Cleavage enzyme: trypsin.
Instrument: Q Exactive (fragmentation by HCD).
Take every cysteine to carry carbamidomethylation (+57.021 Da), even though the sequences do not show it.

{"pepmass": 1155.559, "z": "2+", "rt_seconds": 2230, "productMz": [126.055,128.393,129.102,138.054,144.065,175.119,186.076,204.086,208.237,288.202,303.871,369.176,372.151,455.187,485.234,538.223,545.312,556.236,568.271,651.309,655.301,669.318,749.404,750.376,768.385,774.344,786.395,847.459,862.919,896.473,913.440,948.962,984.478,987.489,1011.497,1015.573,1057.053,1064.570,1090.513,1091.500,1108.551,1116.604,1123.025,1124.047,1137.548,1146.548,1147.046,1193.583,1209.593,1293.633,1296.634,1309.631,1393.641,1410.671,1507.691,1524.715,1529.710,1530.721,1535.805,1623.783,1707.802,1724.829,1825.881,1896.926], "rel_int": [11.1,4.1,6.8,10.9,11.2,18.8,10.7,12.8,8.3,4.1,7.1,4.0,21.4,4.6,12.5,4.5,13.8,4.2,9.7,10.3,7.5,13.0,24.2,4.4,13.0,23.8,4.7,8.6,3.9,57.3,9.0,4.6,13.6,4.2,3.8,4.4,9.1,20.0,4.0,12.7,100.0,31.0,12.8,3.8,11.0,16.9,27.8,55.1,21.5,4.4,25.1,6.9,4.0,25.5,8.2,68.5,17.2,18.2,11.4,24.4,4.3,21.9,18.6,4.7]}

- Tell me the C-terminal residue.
  Arginine, i.e. R.

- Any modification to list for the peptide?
  No modifications to list.

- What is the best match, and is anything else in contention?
  1. IGGDAATTVNNSTPDFGFGGQKR: 0.99

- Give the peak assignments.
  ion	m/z
y1	175.119
b6	485.234
y5	545.312
b7-H2O	568.271
b8-H2O	669.318
y7	749.404
b9-H2O	768.385
b9	786.395
y16^2+	862.919
y8	896.473
y17^2+	913.440
y18^2+	948.962
y19^2+	984.478
y9	1011.497
y10	1108.551
precursor-H2O^2+	1146.548
precursor-NH3^2+	1147.046
y11	1209.593
y12	1296.634
y13-NH3	1393.641
y13	1410.671
y14-NH3	1507.691
y14	1524.715
y15	1623.783
y16-NH3	1707.802
y16	1724.829
y17	1825.881
y18	1896.926

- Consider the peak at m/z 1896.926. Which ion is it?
  That's y18 at m/z 1896.926, in other words the last 18 residues (ATTVNNSTPDFGFGGQKR), charge 1+.

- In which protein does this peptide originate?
  Far upstream element-binding protein 2 (KHSRP, Q92945), residues 88 to 110.

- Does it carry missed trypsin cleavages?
  1, C-terminal to K22.